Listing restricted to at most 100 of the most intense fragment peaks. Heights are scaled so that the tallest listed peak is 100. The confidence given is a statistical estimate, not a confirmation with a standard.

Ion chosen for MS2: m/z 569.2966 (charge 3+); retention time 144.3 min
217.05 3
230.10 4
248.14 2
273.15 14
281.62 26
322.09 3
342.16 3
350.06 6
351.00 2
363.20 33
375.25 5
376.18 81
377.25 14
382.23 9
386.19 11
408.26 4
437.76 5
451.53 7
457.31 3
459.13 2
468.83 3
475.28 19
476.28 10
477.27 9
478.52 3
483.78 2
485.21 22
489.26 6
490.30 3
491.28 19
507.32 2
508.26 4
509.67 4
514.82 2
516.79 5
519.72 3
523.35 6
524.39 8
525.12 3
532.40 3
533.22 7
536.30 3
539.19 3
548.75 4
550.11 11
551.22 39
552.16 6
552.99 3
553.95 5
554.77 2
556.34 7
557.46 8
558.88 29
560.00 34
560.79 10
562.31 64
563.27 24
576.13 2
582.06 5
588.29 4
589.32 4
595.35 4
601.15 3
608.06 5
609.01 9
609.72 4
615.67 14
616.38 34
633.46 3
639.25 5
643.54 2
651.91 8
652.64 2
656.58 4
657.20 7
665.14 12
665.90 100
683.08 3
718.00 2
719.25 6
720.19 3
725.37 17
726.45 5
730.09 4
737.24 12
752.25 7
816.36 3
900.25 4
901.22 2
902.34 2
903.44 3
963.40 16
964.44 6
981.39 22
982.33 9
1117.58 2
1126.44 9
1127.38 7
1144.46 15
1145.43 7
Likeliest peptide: EDLHLEPFYWK[+229.1629]
Probability: 99%
Next best: -
Mods: a TMT 6/10/11-plex tag on K11
Chemical formula: C80[13C]4H117N16[15N]O21
Error: -2.0 ppm
Explained intensity: 52%
Bonds covered: 5 of 10
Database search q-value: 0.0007
Source protein: Laminin subunit alpha-2 (LAMA2, P24043)
Location: 1226-1236
Protein's organism: Homo sapiens
Residues whose order the peaks leave open: E1-L5, P7-F8
Explained peaks: 217.05 = a2; 281.62 = y2^2; 363.20 = y3^2; 376.18 = y1; 377.25 = y1 iso1; 485.21 = y5^2; 491.28 = b8^2; 550.11 = y6^2; 562.31 = y2; 563.27 = y2 iso1; 665.90 = b10^2; 719.25 = b6-H2O; 720.19 = b6-H2O iso1; 725.37 = y3; 726.45 = y3 iso1; 737.24 = b6; 816.36 = b7-H2O; 963.40 = b8-H2O; 964.44 = b8-H2O iso1; 981.39 = b8; 982.33 = b8 iso1; 1126.44 = b9-H2O; 1127.38 = b9-H2O iso1; 1144.46 = b9; 1145.43 = b9 iso1

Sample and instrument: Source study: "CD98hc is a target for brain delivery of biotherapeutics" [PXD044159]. Origin (species): Homo sapiens. Proteolytic enzyme: trypsin. For these measurements the instrument was Orbitrap Fusion and fragmentation was done by CID. Low-resolution MS/MS; allow 0.5 m/z on fragment masses.